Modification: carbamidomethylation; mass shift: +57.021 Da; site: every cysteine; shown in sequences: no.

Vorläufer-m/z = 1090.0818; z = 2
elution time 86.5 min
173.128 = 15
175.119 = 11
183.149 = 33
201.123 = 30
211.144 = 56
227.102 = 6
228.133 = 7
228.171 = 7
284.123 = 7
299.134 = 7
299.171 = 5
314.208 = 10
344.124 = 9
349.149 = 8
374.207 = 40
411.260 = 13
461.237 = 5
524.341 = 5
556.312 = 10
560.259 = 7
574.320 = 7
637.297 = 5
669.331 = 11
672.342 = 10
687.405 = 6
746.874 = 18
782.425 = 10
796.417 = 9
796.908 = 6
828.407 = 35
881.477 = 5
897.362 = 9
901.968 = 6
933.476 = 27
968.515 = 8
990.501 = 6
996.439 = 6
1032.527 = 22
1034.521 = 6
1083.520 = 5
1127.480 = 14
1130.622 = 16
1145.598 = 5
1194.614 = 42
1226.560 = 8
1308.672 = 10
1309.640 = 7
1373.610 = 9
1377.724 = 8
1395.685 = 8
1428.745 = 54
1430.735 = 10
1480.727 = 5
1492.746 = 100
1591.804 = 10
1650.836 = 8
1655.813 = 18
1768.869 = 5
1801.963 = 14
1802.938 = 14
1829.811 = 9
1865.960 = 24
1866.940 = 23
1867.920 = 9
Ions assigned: 173.128 = a2; 175.119 = y1; 183.149 = internal IP-CO; 201.123 = b2; 211.144 = internal IP; 227.102 = internal PE; 299.134 = internal PSN; 314.208 = b3; 374.207 = internal PIY; 411.260 = b4; 461.237 = internal IYPS; 524.341 = b5; 669.331 = y5; 687.405 = b6; 746.874 = y13 2+; 782.425 = y6; 828.407 = y14 2+; 881.477 = y7; 933.476 = y16 2+; 968.515 = y8; 1130.622 = y10-CH4SO; 1194.614 = y10; 1308.672 = y11; 1395.685 = y12; 1428.745 = y13-CH4SO; 1492.746 = y13; 1591.804 = y14-CH4SO; 1655.813 = y14; 1768.869 = y15; 1865.960 = y16
Top hit: SIIPIYPSNPESVIFSM[Oxidation]LR (near certain, 99%)
Modified residues: oxidation on M17
Theoretical neutral mass: 2178.1395 Da
Error: +4.4 ppm
Matched intensity: 68%
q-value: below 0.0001
Species: Nasonia vitripennis
Stretches of unproven order: S1-I2, P10-E11, F15-L18

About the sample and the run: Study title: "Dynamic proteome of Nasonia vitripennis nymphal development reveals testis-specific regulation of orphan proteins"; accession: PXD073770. The sample was sourced from Nasonia vitripennis. Proteomic profiling of heads, legs and testes of Nasonia vitripennis males across four successive pupal stages (white, red-eyed white, bicolor, black nymph), with a focus on testis differentiation. Each tissue and stage was sampled as three independent pools of 64 wasps. The peptides result from digestion with trypsin. The mass spectrometer used for acquisition was Q Exactive HF.